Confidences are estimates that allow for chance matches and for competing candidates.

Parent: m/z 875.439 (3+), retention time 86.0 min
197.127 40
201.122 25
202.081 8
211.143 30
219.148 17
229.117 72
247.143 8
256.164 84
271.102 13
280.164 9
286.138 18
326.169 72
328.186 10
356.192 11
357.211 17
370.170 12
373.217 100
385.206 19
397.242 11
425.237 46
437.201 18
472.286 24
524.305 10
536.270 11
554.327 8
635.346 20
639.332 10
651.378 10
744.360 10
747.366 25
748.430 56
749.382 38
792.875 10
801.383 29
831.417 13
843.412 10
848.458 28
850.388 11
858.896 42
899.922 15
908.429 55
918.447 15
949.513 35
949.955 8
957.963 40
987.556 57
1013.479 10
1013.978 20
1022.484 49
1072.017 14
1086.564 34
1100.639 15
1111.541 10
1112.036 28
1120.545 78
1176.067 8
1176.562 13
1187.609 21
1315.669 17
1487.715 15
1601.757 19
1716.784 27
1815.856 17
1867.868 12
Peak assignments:
m/z 373.217: y(3)
m/z 472.286: y(4)
m/z 635.346: y(5)
m/z 848.458: y(7)
m/z 949.513: y(8)
m/z 1086.564: y(9)
m/z 1187.609: y(10)
m/z 1315.669: y(11)
m/z 1487.715: y(13)
m/z 744.360: y(13)(2+)
m/z 1601.757: y(14)
m/z 801.383: y(14)(2+)
m/z 1716.784: y(15)
m/z 858.896: y(15)(2+)
m/z 1815.856: y(16)
m/z 908.429: y(16)(2+)
m/z 957.963: y(17)(2+)
m/z 1022.484: y(18)(2+)
m/z 1072.017: y(19)(2+)
m/z 1120.545: y(20)(2+)
m/z 256.164: b(3)
m/z 385.206: b(4)
m/z 356.192: y(3)-17
m/z 792.875: y(14)-17(2+)
m/z 850.388: y(15)-17(2+)
m/z 899.922: y(16)-17(2+)
m/z 1013.479: y(18)-18(2+)
m/z 1013.978: y(18)-17(2+)
m/z 1111.541: y(20)-18(2+)
m/z 1112.036: y(20)-17(2+)
m/z 1176.067: y(21)-18(2+)
m/z 1176.562: y(21)-17(2+)
m/z 357.211: a(4)
m/z 197.127: internal-PV
m/z 201.122: internal-TV
m/z 229.117: internal-VE
m/z 326.169: internal-VEP
m/z 328.186: internal-VVE
m/z 425.237: internal-VVEP
m/z 524.305: internal-PVEVV
m/z 639.332: internal-PVEVVD
Hits:
1. GVVEPVEVVDNGDQTHTVNYVPTR (very strong, 99%)
Chemical formula: C113H178N32O40
Theoretical neutral mass: 2623.2878 Da
Matched intensity: 74%
Bonds covered: 17 of 23
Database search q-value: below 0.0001
From protein: Filamin A (flna, A0A671TIY6)
Organism: Sparus aurata
Observed mass: 2623.295 Da
Order not fixed by the main ion series: G1-V3, G12-D13, V18-N19, P22-R24

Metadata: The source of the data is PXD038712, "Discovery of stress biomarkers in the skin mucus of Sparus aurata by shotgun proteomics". In terms of species, the sample is from Sparus aurata. The sample: material: skin mucus; treatment: hypoxia. For digestion, trypsin was used. Instrument for these spectra: Q Exactive.